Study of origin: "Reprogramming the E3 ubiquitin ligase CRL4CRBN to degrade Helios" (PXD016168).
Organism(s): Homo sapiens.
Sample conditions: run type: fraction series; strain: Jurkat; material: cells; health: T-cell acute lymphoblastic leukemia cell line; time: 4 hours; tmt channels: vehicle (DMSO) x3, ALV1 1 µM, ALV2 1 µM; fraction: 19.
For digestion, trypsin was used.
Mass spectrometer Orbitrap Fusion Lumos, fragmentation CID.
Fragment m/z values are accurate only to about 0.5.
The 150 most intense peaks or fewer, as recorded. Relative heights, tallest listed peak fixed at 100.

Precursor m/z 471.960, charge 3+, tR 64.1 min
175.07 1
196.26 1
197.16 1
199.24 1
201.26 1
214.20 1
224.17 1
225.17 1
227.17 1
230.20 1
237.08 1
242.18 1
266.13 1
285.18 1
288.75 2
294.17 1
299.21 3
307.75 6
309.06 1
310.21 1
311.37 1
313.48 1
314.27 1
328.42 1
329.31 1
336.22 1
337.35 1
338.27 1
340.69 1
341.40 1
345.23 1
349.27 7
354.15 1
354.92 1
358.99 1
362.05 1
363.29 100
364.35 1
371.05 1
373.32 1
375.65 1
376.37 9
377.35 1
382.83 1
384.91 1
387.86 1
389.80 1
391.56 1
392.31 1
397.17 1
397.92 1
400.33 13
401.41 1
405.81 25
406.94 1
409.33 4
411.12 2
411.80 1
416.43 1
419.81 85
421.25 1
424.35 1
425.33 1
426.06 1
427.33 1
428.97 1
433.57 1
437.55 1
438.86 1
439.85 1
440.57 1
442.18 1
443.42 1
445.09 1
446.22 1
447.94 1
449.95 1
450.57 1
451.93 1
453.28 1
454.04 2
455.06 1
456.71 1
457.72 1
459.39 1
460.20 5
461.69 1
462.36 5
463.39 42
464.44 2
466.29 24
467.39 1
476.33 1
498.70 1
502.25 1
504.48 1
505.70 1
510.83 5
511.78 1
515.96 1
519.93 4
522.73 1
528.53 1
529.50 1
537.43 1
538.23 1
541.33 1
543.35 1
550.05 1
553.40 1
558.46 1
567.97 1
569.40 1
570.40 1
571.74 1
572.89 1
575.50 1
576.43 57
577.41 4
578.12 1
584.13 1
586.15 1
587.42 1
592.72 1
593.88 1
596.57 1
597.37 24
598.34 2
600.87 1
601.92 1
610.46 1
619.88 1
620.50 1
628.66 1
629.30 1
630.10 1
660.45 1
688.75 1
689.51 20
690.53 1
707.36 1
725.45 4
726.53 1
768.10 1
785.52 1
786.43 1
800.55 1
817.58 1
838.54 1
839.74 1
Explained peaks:
299.21: b3^2
363.29: b4^2
376.37: y1
377.35: y1 iso1
400.33: y5-H2O^2
409.33: y5^2
419.81: b5^2
460.20: b2
463.39: y2
464.44: y2 iso1
466.29: parent-H2O^3
510.83: b7-H2O^2
519.93: b7^2
576.43: y3
577.41: y3 iso1
597.37: b3
598.34: b3 iso1
689.51: y4
690.53: y4 iso1
725.45: b4
726.53: b4 iso1
Assignment: (+229.16)-VMHQIISK(+229.16), 0.99
Chemical formula: C58[13C]8H114N14[15N]2O15S
Calculated mass: 1412.8579 Da
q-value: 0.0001
Measured neutral mass: 1412.858 Da
Order not shown by the fragments: V1-M2